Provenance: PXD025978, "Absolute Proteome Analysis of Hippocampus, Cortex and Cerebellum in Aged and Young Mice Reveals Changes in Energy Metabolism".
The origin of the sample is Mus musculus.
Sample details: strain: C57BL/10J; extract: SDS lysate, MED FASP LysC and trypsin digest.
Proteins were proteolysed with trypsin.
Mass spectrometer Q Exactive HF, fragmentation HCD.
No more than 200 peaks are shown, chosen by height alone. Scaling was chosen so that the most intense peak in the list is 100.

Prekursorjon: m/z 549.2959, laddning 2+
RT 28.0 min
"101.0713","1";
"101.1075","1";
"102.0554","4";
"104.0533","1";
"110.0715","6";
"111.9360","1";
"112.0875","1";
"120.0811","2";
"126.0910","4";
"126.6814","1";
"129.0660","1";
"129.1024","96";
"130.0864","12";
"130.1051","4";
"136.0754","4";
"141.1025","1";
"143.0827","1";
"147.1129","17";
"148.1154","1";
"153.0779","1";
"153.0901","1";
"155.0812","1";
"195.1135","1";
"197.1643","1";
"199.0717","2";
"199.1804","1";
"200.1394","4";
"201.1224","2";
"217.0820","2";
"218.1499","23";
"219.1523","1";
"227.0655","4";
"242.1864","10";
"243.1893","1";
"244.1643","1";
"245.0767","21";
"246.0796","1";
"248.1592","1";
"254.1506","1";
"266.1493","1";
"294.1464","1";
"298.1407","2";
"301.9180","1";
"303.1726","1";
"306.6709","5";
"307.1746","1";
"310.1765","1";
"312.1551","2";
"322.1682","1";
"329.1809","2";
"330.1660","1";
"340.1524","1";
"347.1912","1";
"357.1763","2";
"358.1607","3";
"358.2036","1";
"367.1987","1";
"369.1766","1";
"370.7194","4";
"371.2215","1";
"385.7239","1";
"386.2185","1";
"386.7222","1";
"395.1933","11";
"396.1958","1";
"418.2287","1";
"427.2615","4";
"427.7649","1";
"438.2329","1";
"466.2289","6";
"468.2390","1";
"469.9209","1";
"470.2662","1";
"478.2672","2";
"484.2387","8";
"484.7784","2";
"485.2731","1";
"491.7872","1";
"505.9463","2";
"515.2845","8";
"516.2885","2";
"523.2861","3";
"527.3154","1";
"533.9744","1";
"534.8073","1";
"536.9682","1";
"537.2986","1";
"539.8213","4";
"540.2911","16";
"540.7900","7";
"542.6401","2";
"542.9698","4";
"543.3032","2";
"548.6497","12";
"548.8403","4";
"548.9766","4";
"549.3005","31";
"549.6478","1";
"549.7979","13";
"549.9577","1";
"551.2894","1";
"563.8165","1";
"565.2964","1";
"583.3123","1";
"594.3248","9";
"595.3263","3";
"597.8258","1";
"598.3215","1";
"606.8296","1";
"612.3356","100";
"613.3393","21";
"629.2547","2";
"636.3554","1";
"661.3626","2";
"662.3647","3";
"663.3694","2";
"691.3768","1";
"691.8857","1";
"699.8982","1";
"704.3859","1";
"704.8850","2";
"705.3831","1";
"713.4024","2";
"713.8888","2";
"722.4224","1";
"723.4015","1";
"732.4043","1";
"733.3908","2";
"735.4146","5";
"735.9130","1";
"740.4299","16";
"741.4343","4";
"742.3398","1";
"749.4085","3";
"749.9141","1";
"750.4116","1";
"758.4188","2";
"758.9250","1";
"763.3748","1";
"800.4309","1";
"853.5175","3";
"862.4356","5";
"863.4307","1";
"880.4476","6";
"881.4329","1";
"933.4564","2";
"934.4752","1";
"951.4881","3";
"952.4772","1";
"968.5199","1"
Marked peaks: 147.11 is y1, 218.15 is y2, 347.19 is y3, 418.23 is y4, 515.28 is y5, 612.34 is y6, 306.67 is y6^2, 740.43 is y7, 370.72 is y7^2, 853.52 is y8, 427.26 is y8^2, 484.78 is y9^2, 245.08 is b2, 358.16 is b3, 583.31 is b5, 880.45 is b8, 951.49 is b9, 129.10 is y1-H2O, 130.09 is y1-NH3, 200.14 is y2-H2O, 201.12 is y2-NH3, 329.18 is y3-H2O, 594.32 is y6-H2O, 722.42 is y7-H2O, 723.40 is y7-NH3, 227.07 is b2-H2O, 340.15 is b3-H2O, 565.30 is b5-H2O, 733.39 is b7-H2O, 367.20 is b7-H2O^2, 862.44 is b8-H2O, 102.06 is a1, 217.08 is a2, 330.17 is a3, 540.29 is parent-H2O^2, 195.11 is int. PP, 242.19 is int. IK, 266.15 is int. PPA, 298.14 is int. PAE, 369.18 is int. PAEA, 395.19 is int. PPAE, 466.23 is int. PPAEA, 101.11 is immonium K, 130.11 is y1-H2O M+1, 148.12 is y1 M+1, 219.15 is y2 M+1, 243.19 is int. IK M+1, 246.08 is b2 M+1, 307.17 is y6^2 M+1, 371.22 is y7^2 M+1, 396.20 is int. PPAE M+1, 427.76 is y8^2 M+1, 516.29 is y5 M+1, 540.79 is parent-H2O^2 M+1, 595.33 is y6-H2O M+1, 613.34 is y6 M+1, 741.43 is y7 M+1
Match: EDIKPPAEAK [0.99]
Theoretical neutral mass: 1096.5764 Da; Precursor mass error: +0.7 ppm; Share of listed intensity explained: 72%; Cleavages seen: 9 of 9; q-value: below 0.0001; Source protein: Neurofilament heavy polypeptide (Nefh, P19246); Protein's organism: Mus musculus